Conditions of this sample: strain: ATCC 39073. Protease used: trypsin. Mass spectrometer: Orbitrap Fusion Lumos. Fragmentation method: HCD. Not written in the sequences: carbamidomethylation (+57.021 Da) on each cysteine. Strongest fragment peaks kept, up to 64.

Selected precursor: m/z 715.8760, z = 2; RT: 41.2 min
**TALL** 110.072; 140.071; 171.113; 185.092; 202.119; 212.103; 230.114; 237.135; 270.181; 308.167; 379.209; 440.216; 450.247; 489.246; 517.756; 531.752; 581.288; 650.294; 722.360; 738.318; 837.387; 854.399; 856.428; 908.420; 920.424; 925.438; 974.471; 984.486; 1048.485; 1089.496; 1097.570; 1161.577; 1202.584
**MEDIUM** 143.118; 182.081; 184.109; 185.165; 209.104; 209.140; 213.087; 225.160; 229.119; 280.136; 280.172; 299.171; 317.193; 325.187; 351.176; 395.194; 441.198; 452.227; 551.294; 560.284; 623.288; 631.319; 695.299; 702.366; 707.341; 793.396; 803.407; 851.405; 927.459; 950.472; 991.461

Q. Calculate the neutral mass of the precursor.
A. Result 1429.737 Da; calc: (m/z − 1.00728) × 2.

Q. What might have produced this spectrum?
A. VAVIGAGNVAM(ox)DAAR
Assignment confidence: high
Lower-ranked matches: none close

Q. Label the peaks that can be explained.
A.
- 143.118: a2
- 171.113: b2
- 270.181: b3
- 299.171: internal IGAG
- 317.193: y3
- 581.288: y12++
- 650.294: y6
- 856.428: y9-CH4SO
- 920.424: y9
- 927.459: y10-CH4SO
- 984.486: y11-CH4SO
- 991.461: y10
- 1048.485: y11
- 1097.570: y12-CH4SO
- 1161.577: y12

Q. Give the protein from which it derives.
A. Sulfide dehydrogenase (Flavoprotein) subunit SudA (Moth_1517, Q2RIB3), residues 283 to 297 (not unique: other genes encoding it, 1).

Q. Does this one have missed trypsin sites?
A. Count: 0.